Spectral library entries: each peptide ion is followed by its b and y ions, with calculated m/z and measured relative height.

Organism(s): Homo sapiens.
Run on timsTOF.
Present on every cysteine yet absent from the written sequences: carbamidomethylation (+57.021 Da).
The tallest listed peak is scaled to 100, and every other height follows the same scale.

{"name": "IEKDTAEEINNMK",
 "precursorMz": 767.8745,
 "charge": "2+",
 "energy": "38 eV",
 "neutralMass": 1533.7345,
 "mz": [243.134, 486.256, 506.239, 619.323, 748.366, 948.445, 1049.493, 1143.553, 1164.520],
 "intensity": [54, 39, 52, 35, 22, 16, 100, 43, 39],
 "ion": ["b2", "b4", "y4", "y5", "y6", "y8", "y9", "b10", "y10"]}

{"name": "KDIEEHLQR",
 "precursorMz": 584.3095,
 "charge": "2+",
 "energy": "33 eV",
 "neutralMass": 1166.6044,
 "mz": [244.129, 303.178, 357.213, 416.262, 486.256, 553.320, 615.298, 682.363, 752.357, 811.406, 865.441, 924.490, 993.500, 1039.517],
 "intensity": [23, 42, 45, 41, 62, 87, 51, 62, 24, 100, 23, 28, 6, 24],
 "ion": ["b2", "y2", "b3", "y3", "b4", "y4", "b5", "y5", "b6", "y6", "b7", "y7", "b8", "y8"]}

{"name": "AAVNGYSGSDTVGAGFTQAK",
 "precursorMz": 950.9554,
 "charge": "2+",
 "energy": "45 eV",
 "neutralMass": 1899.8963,
 "mz": [346.208, 651.346, 722.383, 779.405, 979.521, 1094.548, 1181.580],
 "intensity": [94, 79, 25, 44, 100, 76, 78],
 "ion": ["y3", "y6", "y7", "y8", "y10", "y11", "y12"]}

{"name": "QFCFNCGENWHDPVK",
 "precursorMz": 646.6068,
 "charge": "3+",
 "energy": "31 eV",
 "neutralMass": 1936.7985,
 "mz": [276.134, 343.234, 391.203, 458.261, 512.746, 541.257, 583.233, 595.320, 621.272, 678.294, 697.276, 751.828, 781.399, 831.843, 895.442, 905.377, 1024.485, 1081.506],
 "intensity": [16, 41, 81, 34, 58, 66, 56, 29, 39, 81, 49, 74, 32, 100, 67, 52, 58, 23],
 "ion": ["b2", "y3", "y6++", "y4", "y8++", "y9++", "b4", "y5", "y10++", "y11++", "b5", "y12++", "y6", "y13++", "y7", "y14++", "y8", "y9"]}

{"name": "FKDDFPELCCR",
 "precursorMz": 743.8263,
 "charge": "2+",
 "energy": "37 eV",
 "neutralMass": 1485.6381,
 "mz": [506.225, 653.293, 834.360, 981.428, 1096.455, 1211.482],
 "intensity": [100, 95, 67, 48, 26, 64],
 "ion": ["b4", "b5", "y6", "y7", "y8", "y9"]}

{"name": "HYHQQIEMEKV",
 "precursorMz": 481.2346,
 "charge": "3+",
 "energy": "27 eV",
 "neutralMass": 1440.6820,
 "mz": [283.627, 301.130, 347.656, 375.224, 404.198, 438.188, 468.720, 506.264, 534.240, 566.247, 598.761, 635.307, 652.819, 662.809, 694.306, 748.391, 807.390, 876.450, 936.432, 1067.473],
 "intensity": [74, 61, 94, 38, 47, 77, 69, 100, 48, 86, 73, 41, 77, 47, 100, 47, 55, 55, 63, 23],
 "ion": ["b4++", "b2", "b5++", "y3", "b6++", "b3", "b7++", "y4", "b8++", "b4", "b9++", "y5", "y10++", "b10++", "b5", "y6", "b6", "y7", "b7", "b8"]}